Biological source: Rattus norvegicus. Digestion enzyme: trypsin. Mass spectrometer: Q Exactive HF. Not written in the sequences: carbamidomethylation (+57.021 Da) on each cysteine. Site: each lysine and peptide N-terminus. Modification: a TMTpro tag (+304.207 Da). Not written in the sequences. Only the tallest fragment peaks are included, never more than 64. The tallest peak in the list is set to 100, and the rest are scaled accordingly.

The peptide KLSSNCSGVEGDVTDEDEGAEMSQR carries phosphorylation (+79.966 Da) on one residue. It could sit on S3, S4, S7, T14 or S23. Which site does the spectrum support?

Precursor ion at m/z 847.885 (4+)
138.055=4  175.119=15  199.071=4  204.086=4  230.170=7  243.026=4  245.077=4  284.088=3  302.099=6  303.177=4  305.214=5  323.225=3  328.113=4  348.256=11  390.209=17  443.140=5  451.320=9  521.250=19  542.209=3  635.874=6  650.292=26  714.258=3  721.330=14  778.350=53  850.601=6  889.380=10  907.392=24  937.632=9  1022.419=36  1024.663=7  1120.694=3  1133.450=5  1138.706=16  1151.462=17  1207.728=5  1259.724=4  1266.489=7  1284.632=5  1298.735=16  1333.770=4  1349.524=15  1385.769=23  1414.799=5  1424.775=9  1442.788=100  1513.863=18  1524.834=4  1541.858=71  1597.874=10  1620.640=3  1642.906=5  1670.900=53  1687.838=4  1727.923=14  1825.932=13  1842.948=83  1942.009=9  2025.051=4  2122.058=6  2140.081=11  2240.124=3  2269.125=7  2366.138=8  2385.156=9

The fragment evidence, b8 at 1442.788, b9 at 1541.858 and b12 at 1842.948, agrees with T14 but not with S7. There is a fit between y5 at 650.292, y7 at 778.350 and y9 at 1022.419 and T14, and none between y5 at 650.292, y7 at 778.350 and y9 at 1022.419 and S23. b8 at 1442.788, b9 at 1541.858 and b12 at 1842.948 can be matched with the modification on T14, but not with it on S4. KLSSNCSGVEGDVT[Phospho]DEDEGAEMSQR, with T14 as the site.

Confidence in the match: near certain
Interpreted peaks:
175.119 y1
303.177 y2
390.209 y3
521.250 y4
650.292 y5
721.330 y6
778.350 y7
907.392 y8
1022.419 y9
1151.462 y10
1266.489 y11
850.601 b2
937.632 b3
1024.663 b4
1138.706 b5
1298.735 b6
1385.769 b7
1442.788 b8
1541.858 b9
1670.900 b10
1727.923 b11
1842.948 b12
1942.009 b13
889.380 y8-18
1133.450 y10-18
1349.524 y12-98
1620.640 y15-98
1120.694 b5-18
1424.775 b8-18
1524.834 b9-17
1825.932 b12-17
2025.051 b14-98
2140.081 b15-98
2269.125 b16-98
1414.799 a8
1513.863 a9
1642.906 a10
245.077 internal-DE
284.088 internal-EGD-18
302.099 internal-EGD
305.214 tag ion